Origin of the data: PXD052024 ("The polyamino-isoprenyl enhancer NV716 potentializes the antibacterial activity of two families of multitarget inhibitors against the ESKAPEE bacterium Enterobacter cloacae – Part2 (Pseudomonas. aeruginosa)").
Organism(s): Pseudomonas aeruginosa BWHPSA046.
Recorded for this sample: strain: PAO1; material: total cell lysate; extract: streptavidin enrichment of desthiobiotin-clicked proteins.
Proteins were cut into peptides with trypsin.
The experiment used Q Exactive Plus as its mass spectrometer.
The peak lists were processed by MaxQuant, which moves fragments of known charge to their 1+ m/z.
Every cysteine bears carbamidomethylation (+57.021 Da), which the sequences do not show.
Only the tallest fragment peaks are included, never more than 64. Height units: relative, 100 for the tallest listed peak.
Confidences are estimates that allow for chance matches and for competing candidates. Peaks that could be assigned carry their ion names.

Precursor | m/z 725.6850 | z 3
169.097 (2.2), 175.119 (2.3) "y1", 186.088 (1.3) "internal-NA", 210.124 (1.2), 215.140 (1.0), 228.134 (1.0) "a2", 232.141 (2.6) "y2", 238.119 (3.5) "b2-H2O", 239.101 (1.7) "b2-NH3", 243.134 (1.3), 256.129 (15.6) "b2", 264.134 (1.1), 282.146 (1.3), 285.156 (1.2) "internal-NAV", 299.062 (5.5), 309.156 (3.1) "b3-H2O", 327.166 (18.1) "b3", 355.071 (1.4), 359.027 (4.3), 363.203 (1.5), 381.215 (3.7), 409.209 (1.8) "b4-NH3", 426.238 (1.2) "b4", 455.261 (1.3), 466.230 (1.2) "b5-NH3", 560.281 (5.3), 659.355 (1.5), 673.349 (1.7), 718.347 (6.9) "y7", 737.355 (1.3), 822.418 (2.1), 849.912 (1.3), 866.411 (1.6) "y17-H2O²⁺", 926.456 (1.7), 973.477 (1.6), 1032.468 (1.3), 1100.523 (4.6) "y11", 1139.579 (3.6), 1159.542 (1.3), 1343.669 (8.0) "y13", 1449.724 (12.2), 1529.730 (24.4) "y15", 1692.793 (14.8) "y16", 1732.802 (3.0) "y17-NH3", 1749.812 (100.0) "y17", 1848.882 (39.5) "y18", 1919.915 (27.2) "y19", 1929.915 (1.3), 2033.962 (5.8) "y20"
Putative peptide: (+42.01)-VNAVGYGESRPVADNATAEGR (65%)